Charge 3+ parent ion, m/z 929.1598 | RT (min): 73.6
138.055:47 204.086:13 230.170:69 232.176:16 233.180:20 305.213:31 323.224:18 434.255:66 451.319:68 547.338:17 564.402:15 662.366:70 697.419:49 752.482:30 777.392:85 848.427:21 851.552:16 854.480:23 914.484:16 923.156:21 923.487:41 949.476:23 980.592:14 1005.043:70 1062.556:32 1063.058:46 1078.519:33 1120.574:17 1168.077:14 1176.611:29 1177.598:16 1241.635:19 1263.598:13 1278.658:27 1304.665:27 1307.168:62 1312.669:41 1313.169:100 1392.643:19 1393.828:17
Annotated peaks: {"451.319": "y1+ +K[+304.2071]", "564.402": "y2+ +L", "752.482": "y4+ +ST", "851.552": "y5+ +V", "980.592": "y6+ +E", "1393.828": "y10+", "697.419": "y10++", "854.480": "y13++ +ANE", "1005.043": "y16++ +ATE", "1062.556": "y17++ +D", "1176.611": "y19++ +LD", "434.255": "b1+ +[+304.2071]-E", "547.338": "b2+ +L", "662.366": "b3+ +D", "777.392": "b4+ +D", "848.427": "b5+ +A", "949.476": "b6+ +T", "1078.519": "b7+ +E", "1263.598": "b9+ +AN", "1392.643": "b10+ +E", "1168.077": "b19++", "923.156": "prec-H2O+++", "923.487": "prec-NH3+++", "305.213": "whole tag", "1063.058": "y17++ isotope"}
Match: [+304.2071]-ELDDATEANEGLSREVSTLK[+304.2071]
Posterior probability: 99%
Modifications: a TMTpro tag on the N-terminus and a TMTpro tag on K20
Formula: C105[13C]14H199N27[15N]4O44
Monoisotopic mass: 2784.4638 Da
Precursor mass error: -2.2 ppm
Intensity explained: 63%
Protein match: Myosin-10 (MYH10, P35580)

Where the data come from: Derived from Homo sapiens. Digest: trypsin. The measurements used Orbitrap Exploris 480 as the mass spectrometer and HCD for fragmentation.